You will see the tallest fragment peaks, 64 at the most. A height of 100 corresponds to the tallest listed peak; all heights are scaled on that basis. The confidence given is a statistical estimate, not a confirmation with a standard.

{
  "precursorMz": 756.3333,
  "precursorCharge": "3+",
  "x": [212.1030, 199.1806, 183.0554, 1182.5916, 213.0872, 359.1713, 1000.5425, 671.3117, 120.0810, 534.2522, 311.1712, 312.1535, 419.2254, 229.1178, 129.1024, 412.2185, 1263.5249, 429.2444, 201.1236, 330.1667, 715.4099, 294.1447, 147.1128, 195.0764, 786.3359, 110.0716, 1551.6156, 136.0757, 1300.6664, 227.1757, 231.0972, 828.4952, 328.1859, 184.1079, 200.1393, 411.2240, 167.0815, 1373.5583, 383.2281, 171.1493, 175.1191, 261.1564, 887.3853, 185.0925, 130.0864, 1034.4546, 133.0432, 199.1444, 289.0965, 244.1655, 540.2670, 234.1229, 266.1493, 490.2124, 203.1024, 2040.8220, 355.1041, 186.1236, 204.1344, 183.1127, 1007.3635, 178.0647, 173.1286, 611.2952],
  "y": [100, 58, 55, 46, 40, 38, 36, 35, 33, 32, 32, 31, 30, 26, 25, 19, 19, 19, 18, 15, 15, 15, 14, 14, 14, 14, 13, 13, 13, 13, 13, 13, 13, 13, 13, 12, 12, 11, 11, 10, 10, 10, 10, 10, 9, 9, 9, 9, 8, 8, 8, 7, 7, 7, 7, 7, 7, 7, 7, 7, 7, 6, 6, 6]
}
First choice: IIPDFMC[Carbamidomethyl]QGGDFTNHN[Deamidated]GTGGK
Estimated confidence: 90%
Close rivals: none close
Modified residues: carbamidomethylation on C7 and deamidation on N16; Formula: C96H143N27O33S2; Calculated monoisotopic mass: 2265.9783 Da; Precursor mass error: -0.1 ppm; Share of listed intensity explained: 26%; Backbone bonds with an ion: 7 of 20; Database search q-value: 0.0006; Neutral mass: 2265.978 Da
Fragment ions: 110.0716 is H immonium; 120.0810 is F immonium; 129.1024 is y1-H2O; 130.0864 is y1-NH3; 133.0432 is C(cam) immonium; 147.1128 is y1; 186.1236 is y2-H2O; 199.1806 is a2; 204.1344 is y2; 227.1757 is b2; 261.1564 is y3; 419.2254 is y5; 534.2522 is y6; 671.3117 is y7; 2040.8220 is y19

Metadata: The study's record names Spodoptera frugiperda and Trichoplusia ni. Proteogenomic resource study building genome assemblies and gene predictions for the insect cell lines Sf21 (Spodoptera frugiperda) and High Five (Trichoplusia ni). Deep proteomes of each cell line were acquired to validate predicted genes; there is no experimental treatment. Recorded for this sample: strain: Sf21; material: cells; extract: tryptic peptides, high pH reversed-phase prefractionated; method: MaxQuant Andromeda peak list, HCD FTMS. Proteolysis was carried out with trypsin. Fragments with a clear isotope pattern were recalculated as singly charged ions.